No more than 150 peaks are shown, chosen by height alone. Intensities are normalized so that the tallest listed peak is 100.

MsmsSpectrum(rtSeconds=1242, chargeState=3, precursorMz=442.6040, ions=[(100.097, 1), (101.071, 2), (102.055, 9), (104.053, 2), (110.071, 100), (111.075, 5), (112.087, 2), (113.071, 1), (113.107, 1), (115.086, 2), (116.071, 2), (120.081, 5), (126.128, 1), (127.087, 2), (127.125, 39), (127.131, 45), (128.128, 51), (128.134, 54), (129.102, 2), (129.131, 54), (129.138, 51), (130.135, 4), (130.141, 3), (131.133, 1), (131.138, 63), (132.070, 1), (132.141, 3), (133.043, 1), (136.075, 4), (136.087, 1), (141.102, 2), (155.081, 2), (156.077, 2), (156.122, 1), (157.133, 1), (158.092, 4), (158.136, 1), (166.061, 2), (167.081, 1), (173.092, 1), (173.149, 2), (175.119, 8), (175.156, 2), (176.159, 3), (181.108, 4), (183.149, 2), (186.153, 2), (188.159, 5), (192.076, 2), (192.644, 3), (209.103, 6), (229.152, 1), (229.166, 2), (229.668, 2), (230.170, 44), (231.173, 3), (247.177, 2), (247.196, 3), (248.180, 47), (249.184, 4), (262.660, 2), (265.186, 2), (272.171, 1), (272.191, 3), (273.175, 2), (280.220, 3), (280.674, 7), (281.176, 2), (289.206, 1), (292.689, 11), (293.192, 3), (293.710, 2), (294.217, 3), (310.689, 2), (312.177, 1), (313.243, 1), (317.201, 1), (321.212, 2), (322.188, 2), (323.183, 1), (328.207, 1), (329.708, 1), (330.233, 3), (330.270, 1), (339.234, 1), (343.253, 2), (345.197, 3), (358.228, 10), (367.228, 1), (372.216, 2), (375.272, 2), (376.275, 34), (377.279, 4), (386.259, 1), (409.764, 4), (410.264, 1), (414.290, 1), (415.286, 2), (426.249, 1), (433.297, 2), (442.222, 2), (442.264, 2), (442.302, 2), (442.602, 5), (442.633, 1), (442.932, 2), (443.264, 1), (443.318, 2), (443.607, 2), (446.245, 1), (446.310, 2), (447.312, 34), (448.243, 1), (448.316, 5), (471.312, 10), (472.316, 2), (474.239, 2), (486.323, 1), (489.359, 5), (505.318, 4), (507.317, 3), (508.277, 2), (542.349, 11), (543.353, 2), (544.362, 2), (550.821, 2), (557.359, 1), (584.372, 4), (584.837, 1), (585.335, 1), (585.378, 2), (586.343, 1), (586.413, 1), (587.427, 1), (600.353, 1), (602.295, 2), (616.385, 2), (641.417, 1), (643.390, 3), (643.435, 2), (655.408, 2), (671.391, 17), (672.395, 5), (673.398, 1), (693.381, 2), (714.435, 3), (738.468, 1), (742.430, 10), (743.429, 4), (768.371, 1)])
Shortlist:
* (tmt)-QLAEAHAK(tmt): 99%
PTMs: a TMT 6/10/11-plex tag on the N-terminus and a TMT 6/10/11-plex tag on K8; Monoisotopic mass: 1324.7869 Da; Precursor mass error: +2.5 ppm; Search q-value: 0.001
Marked peaks: 101.071 is immonium Q | 102.055 is immonium E | 110.071 is immonium H | 111.075 is immonium H 13C | 126.128 is reporter ion | 127.125 is reporter ion | 127.131 is reporter ion | 128.128 is reporter ion | 128.134 is reporter ion | 129.131 is reporter ion | 129.138 is reporter ion | 130.135 is reporter ion | 130.141 is reporter ion | 131.133 is reporter ion | 131.138 is reporter ion | 132.141 is reporter ion 13C | 181.108 is internal AH-CO | 209.103 is internal AH | 230.170 is whole tag | 231.173 is whole tag 13C | 292.689 is y3++ | 293.192 is y3++ 13C | 328.207 is y4++ | 330.233 is a1 | 358.228 is b1 | 376.275 is y1 | 377.279 is y1 13C | 442.602 is prec+++ | 442.932 is prec+++ 13C | 443.264 is prec+++ 13C2 | 447.312 is y2 | 448.316 is y2 13C | 471.312 is b2 | 472.316 is b2 13C | 542.349 is b3 | 543.353 is b3 13C | 584.372 is y3 | 585.378 is y3 13C | 655.408 is y4 | 671.391 is b4 | 672.395 is b4 13C | 673.398 is b4 13C2 | 714.435 is a5 | 742.430 is b5 | 743.429 is b5 13C

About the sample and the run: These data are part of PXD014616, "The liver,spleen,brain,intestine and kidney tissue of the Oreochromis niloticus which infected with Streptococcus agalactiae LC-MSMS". Sample organism: Oreochromis niloticus niloticus. Enzyme: trypsin. Which instrument and fragmentation? Q Exactive and HCD.